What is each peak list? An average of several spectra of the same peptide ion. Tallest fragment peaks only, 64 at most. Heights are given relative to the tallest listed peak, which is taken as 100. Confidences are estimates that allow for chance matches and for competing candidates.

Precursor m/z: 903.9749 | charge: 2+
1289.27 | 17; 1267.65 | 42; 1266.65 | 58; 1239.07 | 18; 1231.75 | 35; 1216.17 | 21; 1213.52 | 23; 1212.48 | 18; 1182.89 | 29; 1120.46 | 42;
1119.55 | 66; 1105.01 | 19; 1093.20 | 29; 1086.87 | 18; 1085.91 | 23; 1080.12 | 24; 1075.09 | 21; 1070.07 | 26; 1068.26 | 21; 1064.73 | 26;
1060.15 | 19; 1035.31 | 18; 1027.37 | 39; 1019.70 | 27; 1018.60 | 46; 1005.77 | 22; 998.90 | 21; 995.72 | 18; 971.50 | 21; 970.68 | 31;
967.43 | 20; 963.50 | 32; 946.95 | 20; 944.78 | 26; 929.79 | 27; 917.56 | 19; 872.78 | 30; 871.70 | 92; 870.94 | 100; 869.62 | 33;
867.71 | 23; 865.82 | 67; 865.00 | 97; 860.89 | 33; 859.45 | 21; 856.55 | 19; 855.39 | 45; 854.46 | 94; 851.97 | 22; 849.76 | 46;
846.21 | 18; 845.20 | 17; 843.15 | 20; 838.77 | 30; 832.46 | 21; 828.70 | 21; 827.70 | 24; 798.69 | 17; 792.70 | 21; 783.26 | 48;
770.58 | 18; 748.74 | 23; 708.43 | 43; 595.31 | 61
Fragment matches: 595.31 = y(5)+, 708.43 = y(6)+ +L, 1018.60 = y(8)+ +FY, 1119.55 = y(9)+ +T, 1266.65 = y(10)+ +F, 1019.70 = y(8)+ isotope, 1120.46 = y(9)+ isotope, 1267.65 = y(10)+ isotope
Best match: IENALFTFYLPVHDK
Reliability: 0.99
Other contenders: n/a
Modified residues: none
Molecular formula: C87H127N19O23
Monoisotopic mass: 1805.9352 Da
Explained intensity: 18%
Backbone bonds with an ion: 5 of 14
Species: Plasmodium falciparum
Residues whose order the peaks leave open: I1-L5, F8-Y9, P11-K15

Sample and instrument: Taxon: Plasmodium falciparum. Fragmented using CID. Fragments were measured at unit resolution, so match them within 0.5 m/z.